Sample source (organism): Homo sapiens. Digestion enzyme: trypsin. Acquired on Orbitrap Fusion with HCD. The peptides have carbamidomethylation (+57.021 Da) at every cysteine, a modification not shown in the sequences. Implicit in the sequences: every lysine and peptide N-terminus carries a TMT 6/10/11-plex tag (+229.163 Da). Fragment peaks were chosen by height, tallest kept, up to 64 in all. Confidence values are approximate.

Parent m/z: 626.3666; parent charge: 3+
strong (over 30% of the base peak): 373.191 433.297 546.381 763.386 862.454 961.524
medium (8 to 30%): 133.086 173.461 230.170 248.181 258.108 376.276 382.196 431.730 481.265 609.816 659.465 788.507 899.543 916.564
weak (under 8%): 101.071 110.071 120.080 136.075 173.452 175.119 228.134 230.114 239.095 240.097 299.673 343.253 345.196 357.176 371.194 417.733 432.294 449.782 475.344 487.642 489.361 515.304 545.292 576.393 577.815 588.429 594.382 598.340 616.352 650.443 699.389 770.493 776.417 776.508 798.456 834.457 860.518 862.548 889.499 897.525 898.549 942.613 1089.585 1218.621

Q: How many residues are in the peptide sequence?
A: Peptide length = 13 residues.

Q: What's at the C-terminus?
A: K, that is, lysine.

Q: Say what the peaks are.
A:
433.297 → y2
546.381 → y3
862.454 → b6
763.386 → b5
961.524 → b7
376.276 → y1
916.564 → y6
258.108 → int. QE
788.507 → y5
659.465 → y4
230.170 → tag ion
899.543 → y6-17
598.340 → b4-18
897.525 → b7-64
345.196 → b1
228.134 → int. VQ
798.456 → b6-64
834.457 → a6
616.352 → b4
240.097 → int. QE-18
898.549 → y6-18
357.176 → int. VQE
770.493 → y5-18
1089.585 → b8
515.304 → b3
1218.621 → b9
449.782 → y6-18^2
371.194 → int. QEL
230.114 → int. QE-28
699.389 → b5-64
101.071 → imm. Q

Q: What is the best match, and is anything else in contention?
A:
#1 N[+0.9840]GLTM[+15.9949]VVQELLGK - 99%

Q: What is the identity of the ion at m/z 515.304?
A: The peak at m/z 515.304 comes from b3, that is, the first 3 residues (NGL), charge 1+.